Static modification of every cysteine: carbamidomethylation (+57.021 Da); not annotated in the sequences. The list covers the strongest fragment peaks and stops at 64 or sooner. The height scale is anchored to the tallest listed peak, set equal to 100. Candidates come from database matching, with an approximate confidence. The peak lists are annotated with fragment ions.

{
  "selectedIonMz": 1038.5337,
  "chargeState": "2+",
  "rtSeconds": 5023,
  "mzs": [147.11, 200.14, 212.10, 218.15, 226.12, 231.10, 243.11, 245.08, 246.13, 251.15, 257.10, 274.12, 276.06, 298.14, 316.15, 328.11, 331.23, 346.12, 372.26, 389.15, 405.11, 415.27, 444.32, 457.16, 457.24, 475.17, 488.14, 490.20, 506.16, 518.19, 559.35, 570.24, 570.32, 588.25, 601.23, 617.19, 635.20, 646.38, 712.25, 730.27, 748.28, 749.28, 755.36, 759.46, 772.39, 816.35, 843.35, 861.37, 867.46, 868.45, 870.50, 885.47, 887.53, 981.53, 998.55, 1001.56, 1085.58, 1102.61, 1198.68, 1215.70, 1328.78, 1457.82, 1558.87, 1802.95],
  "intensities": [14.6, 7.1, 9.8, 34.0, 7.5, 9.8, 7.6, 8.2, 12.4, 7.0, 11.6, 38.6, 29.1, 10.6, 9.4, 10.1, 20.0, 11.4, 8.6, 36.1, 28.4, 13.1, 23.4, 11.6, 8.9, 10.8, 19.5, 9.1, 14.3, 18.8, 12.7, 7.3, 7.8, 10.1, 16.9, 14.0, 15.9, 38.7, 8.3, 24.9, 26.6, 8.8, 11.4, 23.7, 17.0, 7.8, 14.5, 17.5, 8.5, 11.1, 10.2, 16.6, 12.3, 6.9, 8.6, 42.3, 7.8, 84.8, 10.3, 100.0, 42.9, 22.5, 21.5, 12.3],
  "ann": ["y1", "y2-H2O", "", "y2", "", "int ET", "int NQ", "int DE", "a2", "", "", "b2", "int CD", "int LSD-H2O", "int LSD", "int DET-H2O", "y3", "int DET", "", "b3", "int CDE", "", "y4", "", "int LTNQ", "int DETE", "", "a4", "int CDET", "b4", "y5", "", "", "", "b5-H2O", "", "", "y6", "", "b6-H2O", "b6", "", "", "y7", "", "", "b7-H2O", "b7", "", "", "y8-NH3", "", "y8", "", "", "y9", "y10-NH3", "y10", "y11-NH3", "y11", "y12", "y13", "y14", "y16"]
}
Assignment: LCDETEILTNQLSDLIAK (0.99)
PTMs: only the fixed ones | Calculated monoisotopic mass: 2075.0456 Da | Precursor mass error: +3.5 ppm | Share of listed intensity explained: 79% | Residues the ladder does not order: L1-C2

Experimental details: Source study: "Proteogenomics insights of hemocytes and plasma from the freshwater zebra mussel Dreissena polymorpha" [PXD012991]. In terms of species, the sample is from Dreissena polymorpha. Cleavage enzyme: trypsin. Analysis was carried out on Q Exactive.